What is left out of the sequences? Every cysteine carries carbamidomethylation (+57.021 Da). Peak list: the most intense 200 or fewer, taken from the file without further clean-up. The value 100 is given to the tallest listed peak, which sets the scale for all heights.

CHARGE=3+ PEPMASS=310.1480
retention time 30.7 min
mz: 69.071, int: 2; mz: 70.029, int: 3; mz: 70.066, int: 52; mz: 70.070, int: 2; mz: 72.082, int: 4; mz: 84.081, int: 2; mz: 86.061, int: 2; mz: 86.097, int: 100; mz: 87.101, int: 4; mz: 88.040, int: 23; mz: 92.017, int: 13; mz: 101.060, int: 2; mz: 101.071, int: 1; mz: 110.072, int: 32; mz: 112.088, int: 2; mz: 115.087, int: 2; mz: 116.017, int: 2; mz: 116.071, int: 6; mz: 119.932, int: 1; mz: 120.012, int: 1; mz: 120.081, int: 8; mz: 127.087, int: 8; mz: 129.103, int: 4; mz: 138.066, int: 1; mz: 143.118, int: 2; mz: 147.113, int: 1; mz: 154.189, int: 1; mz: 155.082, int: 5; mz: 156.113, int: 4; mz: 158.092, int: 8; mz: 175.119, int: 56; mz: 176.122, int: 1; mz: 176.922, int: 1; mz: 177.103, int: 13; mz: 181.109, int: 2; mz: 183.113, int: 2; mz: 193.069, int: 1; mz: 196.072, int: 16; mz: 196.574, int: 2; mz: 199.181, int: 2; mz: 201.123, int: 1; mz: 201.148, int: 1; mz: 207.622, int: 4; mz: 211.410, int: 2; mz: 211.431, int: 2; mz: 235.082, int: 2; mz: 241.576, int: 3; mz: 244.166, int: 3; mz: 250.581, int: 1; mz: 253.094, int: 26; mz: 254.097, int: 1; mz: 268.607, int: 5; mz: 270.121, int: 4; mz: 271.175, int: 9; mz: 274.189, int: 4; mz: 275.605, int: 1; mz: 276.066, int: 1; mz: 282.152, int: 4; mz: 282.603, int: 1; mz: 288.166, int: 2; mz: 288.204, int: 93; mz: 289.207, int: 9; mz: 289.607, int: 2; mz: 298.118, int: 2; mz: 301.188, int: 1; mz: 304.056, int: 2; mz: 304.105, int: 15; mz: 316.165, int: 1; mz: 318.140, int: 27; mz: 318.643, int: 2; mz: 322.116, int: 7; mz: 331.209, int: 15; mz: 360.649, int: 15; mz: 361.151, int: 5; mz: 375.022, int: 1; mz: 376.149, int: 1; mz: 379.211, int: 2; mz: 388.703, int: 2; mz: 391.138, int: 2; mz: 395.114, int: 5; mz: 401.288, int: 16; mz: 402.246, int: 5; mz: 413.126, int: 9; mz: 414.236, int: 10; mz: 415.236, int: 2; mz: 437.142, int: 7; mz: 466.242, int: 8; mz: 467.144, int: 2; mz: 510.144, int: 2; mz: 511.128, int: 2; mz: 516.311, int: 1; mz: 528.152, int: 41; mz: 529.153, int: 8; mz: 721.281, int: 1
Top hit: HDCDLLR (confidence 98%)
Theoretical neutral mass: 927.4233 Da | Precursor mass error: -1.2 ppm | Share of listed intensity explained: 57% | Residues the ladder does not order: H1-D2
Fragment assignments: y1 (175.119), y2 (288.204), y3 (401.288), y3²⁺ (201.148), y4 (516.311), b2 (253.094), b3 (413.126), b4 (528.152), y1-NH3 (158.092), y2-NH3 (271.175), b2-H2O (235.082), b3-H2O (395.114), b4-H2O (510.144), internal DC (276.066), immonium L/I (86.097), immonium D (88.040), immonium H (110.072), immonium R-NH3 (112.088), immonium L/I iso1 (87.101), y1 iso1 (176.122), b2 iso1 (254.097), y2 iso1 (289.207), b4 iso1 (529.153)

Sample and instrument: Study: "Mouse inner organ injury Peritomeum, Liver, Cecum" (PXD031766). Sample source (organism): Mus musculus. Sample conditions: strain: C57BL/6J; genotype: wild type; material: peritoneum; site: original labeled patch; treatment: surface matrix labeling with NHS-biotin and distant injury; time: 24 hours post injury; extract: streptavidin pulldown of biotin-labeled matrix. Cleaved with trypsin. How were the spectra acquired? On Q Exactive HF, using HCD.